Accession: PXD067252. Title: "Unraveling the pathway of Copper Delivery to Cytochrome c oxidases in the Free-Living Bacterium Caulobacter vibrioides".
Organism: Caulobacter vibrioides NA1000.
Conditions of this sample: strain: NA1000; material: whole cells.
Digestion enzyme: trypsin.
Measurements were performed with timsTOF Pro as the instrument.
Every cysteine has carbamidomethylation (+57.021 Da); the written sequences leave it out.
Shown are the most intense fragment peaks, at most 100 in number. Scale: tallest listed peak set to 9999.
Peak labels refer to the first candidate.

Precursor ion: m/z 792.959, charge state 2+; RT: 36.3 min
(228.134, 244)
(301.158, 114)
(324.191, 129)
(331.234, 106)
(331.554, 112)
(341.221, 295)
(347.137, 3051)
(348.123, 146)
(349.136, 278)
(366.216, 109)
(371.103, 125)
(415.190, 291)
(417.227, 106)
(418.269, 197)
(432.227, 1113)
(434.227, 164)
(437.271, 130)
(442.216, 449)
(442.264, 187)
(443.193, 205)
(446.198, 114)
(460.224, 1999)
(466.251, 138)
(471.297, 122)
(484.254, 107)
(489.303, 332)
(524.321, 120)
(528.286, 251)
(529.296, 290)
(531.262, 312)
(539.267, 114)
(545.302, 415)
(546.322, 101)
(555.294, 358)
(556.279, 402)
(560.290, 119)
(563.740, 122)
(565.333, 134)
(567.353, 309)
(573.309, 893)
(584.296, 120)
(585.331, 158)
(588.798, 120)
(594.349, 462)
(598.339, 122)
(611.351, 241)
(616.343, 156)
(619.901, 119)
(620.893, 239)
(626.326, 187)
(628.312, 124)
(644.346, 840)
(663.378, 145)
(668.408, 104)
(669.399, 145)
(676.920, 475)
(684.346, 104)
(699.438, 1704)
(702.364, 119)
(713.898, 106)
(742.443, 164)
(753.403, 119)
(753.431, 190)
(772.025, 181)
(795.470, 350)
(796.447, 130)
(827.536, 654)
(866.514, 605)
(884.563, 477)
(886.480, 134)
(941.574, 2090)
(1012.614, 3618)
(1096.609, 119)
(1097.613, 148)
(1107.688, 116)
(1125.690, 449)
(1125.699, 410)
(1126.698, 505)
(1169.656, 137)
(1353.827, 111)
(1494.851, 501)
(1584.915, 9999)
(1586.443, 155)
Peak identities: 331.23 is y3; 418.27 is y4; 489.30 is y5; 699.44 is y7; 827.54 is y8; 884.56 is y9; 941.57 is y10; 471.30 is y10++; 1012.61 is y11; 1125.70 is y12; 619.90 is y13++; 676.92 is y14++; 742.44 is y15++; 347.14 is b3; 460.22 is b4; 573.31 is b5; 644.35 is b6; 886.48 is b9; 1096.61 is b11; 663.38 is b14++; 1107.69 is y12-H2O; 668.41 is y14-NH3++; 442.22 is b4-H2O; 443.19 is b4-NH3; 555.29 is b5-H2O; 556.28 is b5-NH3; 626.33 is b6-H2O; 684.35 is b7-NH3; 432.23 is a4; 1584.92 is prec; 228.13 is internal-NL; 341.22 is internal-NLI; 1097.61 is b11 isotope; 1126.70 is y12 isotope
Best hit: TMNLIAGGKPLASALK
Confidence: 99%
Close rivals: none close
Modifications: none
Molecular formula: C70H125N19O20S
Matched intensity: 77%
Bonds covered: 13 of 15
Precursor neutral mass: 1583.903 Da
Order not fixed by the main ion series: P10-L11, L15-K16